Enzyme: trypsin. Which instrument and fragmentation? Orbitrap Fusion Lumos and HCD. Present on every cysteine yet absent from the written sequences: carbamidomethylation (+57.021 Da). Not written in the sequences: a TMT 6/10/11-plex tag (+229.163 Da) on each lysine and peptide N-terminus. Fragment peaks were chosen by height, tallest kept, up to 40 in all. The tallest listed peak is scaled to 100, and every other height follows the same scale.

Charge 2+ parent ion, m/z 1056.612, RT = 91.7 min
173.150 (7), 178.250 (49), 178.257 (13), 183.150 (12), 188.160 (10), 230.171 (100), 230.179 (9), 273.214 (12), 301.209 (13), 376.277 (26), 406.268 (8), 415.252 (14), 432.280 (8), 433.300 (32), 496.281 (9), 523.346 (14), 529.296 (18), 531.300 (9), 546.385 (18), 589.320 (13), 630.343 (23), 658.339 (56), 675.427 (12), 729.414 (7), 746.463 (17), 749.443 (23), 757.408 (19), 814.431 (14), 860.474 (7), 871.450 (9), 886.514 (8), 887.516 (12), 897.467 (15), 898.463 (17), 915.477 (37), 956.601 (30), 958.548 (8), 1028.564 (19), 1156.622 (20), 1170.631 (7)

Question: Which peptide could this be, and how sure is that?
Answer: ANNEVGTIQPIAEIGK
Reliability: firm

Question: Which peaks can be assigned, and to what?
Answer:
376.277	y1
433.300	y2
546.385	y3
675.427	y4
746.463	y5
956.601	y7
301.209	b1
415.252	b2
529.296	b3
658.339	b4
757.408	b5
814.431	b6
915.477	b7
1028.564	b8
1156.622	b9
897.467	b7-H2O
273.214	a1
630.343	a4
729.414	a5
230.171	intact tag
898.463	b7-H2O isotope

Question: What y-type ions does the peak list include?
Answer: y1, y2, y3, y4, y5 and y7.